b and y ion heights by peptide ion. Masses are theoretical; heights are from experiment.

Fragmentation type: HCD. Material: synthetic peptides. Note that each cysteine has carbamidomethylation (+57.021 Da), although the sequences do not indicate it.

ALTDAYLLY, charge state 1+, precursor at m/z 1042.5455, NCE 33
185.128 -- 21 b2
286.176 -- 14 b3
295.165 -- 16 y2
401.203 -- 43 b4
472.240 -- 70 b5
635.304 -- 100 b6
748.388 -- 39 b7

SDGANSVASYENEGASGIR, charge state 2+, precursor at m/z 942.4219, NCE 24
175.119 -- 11 y1
203.066 -- 3 b2
260.088 -- 8 b3
331.125 -- 8 b4
345.224 -- 11 y3
432.257 -- 17 y4
445.168 -- 10 b5
532.200 -- 8 b6
560.315 -- 18 y6
631.268 -- 13 b7
689.358 -- 9 y7
702.305 -- 10 b8
789.337 -- 5 b9
803.401 -- 22 y8
932.443 -- 25 y9
1095.506 -- 28 y10
1182.539 -- 57 y11
1253.576 -- 100 y12
1352.644 -- 19 y13
1439.676 -- 15 y14
1553.719 -- 6 y15

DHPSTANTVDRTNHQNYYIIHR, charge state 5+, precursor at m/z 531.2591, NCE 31
175.119 -- 20 y1
213.135 -- 4 y3^2+
253.093 -- 100 b2
312.178 -- 35 y2
425.262 -- 53 y3
538.346 -- 36 y4
577.289 -- 10 y13^3+
596.938 -- 19 b16^3+
609.263 -- 11 b6
610.312 -- 15 y14^3+
643.994 -- 12 y15^3+
651.293 -- 21 b17^3+
682.008 -- 9 y16^3+
701.409 -- 14 y5
739.370 -- 15 y18^3+
768.381 -- 16 y19^3+
864.473 -- 8 y6
978.516 -- 8 y7

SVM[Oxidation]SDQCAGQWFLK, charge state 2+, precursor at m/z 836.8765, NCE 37
147.113 -- 80 y1
187.108 -- 100 b2
260.197 -- 76 y2
334.143 -- 70 b3
407.265 -- 81 y3
593.345 -- 89 y4
721.403 -- 13 y5
778.425 -- 70 y6
849.462 -- 51 y7
1009.492 -- 52 y8
1137.551 -- 22 y9
1252.578 -- 17 y10
1339.610 -- 36 y11

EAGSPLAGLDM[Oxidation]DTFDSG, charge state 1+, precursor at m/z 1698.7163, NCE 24
796.420 -- 21 b9
903.304 -- 17 y8
911.447 -- 12 b10
1016.388 -- 18 y9
1058.482 -- 13 b11
1073.409 -- 63 y10
1144.446 -- 53 y11
1173.509 -- 14 b12
1274.557 -- 18 b13
1354.583 -- 100 y13
1421.625 -- 26 b14
1441.615 -- 15 y14
1498.637 -- 26 y15
1536.652 -- 33 b15
1623.684 -- 17 b16

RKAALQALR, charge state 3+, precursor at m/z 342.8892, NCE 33
175.119 -- 100 y1
178.624 -- 3 b3^2+
214.142 -- 5 b4^2+
270.684 -- 4 b5^2+
285.203 -- 9 b2
288.203 -- 31 y2
334.714 -- 2 b6^2+
356.240 -- 21 b3
359.240 -- 91 y3
427.278 -- 55 b4
487.299 -- 73 y4
540.362 -- 13 b5
600.383 -- 9 y5
668.420 -- 2 b6
742.457 -- 1 y7

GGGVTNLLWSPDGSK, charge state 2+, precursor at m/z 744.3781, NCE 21
147.113 -- 5 y1
172.072 -- 1 b3
234.145 -- 2 y2
271.140 -- 16 b4
291.166 -- 6 y3
372.188 -- 12 b5
406.193 -- 1 y4
486.231 -- 5 b6
503.246 -- 38 y5
590.278 -- 100 y6
599.315 -- 24 b7
609.312 -- 7 y11^2+
658.846 -- 2 y12^2+
687.357 -- 2 y13^2+
712.399 -- 32 b8
715.867 -- 1 y14^2+
776.357 -- 91 y7
889.441 -- 65 y8
898.478 -- 33 b9
985.510 -- 14 b10
1002.525 -- 14 y9
1116.568 -- 18 y10
1197.590 -- 2 b12
1217.616 -- 28 y11
1341.643 -- 2 b14

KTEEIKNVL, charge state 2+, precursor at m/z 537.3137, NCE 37
132.102 -- 27 y1
230.150 -- 26 b2
231.170 -- 35 y2
345.213 -- 4 y3
359.193 -- 14 b3
365.211 -- 4 b6^2+
422.232 -- 38 b7^2+
471.766 -- 16 b8^2+
473.308 -- 61 y4
488.235 -- 39 b4
586.392 -- 14 y5
601.319 -- 100 b5
729.414 -- 84 b6
843.457 -- 19 b7
844.477 -- 15 y7
942.525 -- 4 b8
945.525 -- 10 y8